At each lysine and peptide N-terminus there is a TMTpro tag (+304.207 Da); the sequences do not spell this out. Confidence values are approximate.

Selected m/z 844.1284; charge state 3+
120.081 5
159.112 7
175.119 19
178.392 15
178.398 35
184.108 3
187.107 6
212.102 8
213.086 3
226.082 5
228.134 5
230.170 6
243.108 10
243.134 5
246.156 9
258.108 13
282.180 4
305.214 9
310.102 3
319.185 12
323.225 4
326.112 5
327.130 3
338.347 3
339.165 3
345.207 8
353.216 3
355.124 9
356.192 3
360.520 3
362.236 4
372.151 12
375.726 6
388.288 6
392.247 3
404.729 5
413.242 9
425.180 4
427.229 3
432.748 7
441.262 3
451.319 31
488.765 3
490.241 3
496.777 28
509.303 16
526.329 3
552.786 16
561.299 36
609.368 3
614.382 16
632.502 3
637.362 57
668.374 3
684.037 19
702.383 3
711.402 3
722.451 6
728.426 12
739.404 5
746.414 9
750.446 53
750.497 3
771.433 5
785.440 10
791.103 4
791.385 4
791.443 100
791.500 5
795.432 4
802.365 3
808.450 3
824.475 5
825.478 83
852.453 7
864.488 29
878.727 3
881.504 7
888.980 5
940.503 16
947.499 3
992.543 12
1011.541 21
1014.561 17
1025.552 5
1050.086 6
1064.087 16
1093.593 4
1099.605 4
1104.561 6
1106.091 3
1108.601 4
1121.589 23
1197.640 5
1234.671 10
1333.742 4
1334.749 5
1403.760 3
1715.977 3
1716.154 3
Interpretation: GFQINQELVSVADPNYK [confident]
Mods: only the fixed ones; Monoisotopic mass: 2529.3724 Da; Mass error: -3.6 ppm; Explained intensity: 50%; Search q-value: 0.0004; Protein: Ornithine carbamoyltransferase (ARG3, P05150); Residues: 269-285; Organism: Saccharomyces cerevisiae; Neutral mass: 2529.363 Da; Residues the ladder does not order: S10-V11
Assigned peaks:
mz,ion
825.48,y4
637.36,b3
750.45,b4
451.32,y1
864.49,b5
1121.59,b7
1011.54,y6
509.30,b2
940.50,y5
614.38,y2
258.11,int QE
372.15,int NQE
992.54,b6
728.43,y3
243.11,int NQ
1234.67,b8
305.21,whole tag
413.24,y4++
212.10,int PN
159.11,int VS-CO
187.11,int VS
722.45,a4
1104.56,b7-NH3
1197.64,y8
1334.75,b9 isotope
404.73,y4-NH3++
120.08,imm. F
228.13,int IN
243.13,int EL
1093.59,a7
1333.74,b9
362.24,b1
808.45,y4-NH3
711.40,y3-NH3
213.09,int DP
327.13,int DPN
609.37,a3
184.11,int PN-CO
356.19,int QIN

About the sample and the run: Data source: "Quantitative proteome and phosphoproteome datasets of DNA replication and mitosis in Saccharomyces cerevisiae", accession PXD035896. Sample species: Saccharomyces cerevisiae. Sample conditions: strain: W303; material: cells; genotype: wild type; medium: YEPD (yeast extract, peptone, glucose); method: TMT isobaric labelling. Protein cleavage by trypsin. The fragments were produced by HCD.